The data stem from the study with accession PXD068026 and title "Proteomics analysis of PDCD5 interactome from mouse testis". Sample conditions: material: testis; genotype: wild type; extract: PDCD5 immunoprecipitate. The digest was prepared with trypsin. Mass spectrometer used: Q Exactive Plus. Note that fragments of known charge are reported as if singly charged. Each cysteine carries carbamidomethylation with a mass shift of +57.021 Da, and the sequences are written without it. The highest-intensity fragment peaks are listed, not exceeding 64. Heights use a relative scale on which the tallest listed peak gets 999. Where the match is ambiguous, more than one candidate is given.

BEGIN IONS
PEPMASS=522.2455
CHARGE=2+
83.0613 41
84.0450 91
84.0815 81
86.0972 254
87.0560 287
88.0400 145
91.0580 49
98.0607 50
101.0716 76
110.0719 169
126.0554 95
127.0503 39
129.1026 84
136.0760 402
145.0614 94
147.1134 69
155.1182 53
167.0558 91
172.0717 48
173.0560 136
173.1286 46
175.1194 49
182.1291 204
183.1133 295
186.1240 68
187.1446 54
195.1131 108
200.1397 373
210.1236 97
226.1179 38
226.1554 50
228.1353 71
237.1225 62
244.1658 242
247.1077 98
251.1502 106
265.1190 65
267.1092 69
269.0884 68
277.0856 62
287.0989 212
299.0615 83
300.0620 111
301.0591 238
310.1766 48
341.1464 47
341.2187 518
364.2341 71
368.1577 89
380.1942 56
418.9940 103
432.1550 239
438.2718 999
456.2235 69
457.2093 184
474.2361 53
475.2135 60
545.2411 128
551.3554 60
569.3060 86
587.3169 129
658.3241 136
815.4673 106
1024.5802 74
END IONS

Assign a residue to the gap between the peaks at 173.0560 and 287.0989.
Spacing 114.0429 -> asparagine (N), residue mass 114.0429.

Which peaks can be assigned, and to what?
y3 432.1550
y4 545.2411
y5 658.3241
b2 173.0560
b3 287.0989
y2-H2O 277.0856
y8-NH3^2+ 456.2235
b3-H2O 269.0884
b4-H2O 368.1577
a1 88.0400
a2 145.0614
internal-LLH 364.2341
internal-LHE 380.1942
imm(E-H2O) 84.0450
imm(L/I) 86.0972
imm(N) 87.0560
imm(H) 110.0719

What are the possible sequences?
DGNVLLHEM[Oxidation]
Estimated confidence: 0.98